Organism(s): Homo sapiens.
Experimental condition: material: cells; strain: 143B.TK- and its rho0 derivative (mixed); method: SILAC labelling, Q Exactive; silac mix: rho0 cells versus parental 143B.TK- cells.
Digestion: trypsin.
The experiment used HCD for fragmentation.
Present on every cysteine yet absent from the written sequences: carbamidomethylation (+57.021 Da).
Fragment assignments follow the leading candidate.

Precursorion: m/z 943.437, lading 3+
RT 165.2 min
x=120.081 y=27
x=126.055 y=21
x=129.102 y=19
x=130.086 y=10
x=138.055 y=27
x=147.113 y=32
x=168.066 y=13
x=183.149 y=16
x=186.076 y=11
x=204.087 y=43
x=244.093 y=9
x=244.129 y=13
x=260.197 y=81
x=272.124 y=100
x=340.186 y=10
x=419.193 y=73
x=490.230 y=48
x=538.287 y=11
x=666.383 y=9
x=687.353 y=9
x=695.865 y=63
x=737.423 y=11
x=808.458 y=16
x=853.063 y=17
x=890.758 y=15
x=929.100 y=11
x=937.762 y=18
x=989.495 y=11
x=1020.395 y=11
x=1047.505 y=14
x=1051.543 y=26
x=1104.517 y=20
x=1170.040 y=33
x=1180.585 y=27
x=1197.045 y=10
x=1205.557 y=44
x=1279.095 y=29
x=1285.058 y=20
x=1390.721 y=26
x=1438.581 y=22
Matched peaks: 120.08 imm F, 129.10 y1-H2O, 130.09 y1-NH3, 147.11 y1, 244.09 internal EN, 244.13 a2, 260.20 y2, 272.12 b2, 340.19 internal EPI, 419.19 b3, 490.23 b4, 538.29 y4, 666.38 y5, 687.35 y12-NH3++, 695.87 y12++, 737.42 y6, 808.46 y7, 853.06 y22+++, 890.76 y23+++, 937.76 parent-NH3+++, 989.50 y17++, 1051.54 y9, 1104.52 y19++, 1170.04 y20++, 1180.59 y10, 1197.05 y21-NH3++, 1205.56 y21++, 1279.10 y22++, 1285.06 b22++, 1390.72 y12, 1438.58 b12
Proposed peptide: (+43.01)-DIFAMDDKSENEPIENEAAKYDLK [almost certain, 99%]
Theoretical neutral mass: 2827.2858 Da | Explained intensity: 84% | Cleavages seen: 15 of 23 | Protein's organism: Homo sapiens | Precursor neutral mass: 2827.289 Da | Order not fixed by the main ion series: K8-E12, P13-I14, N16-E17, Y21-D22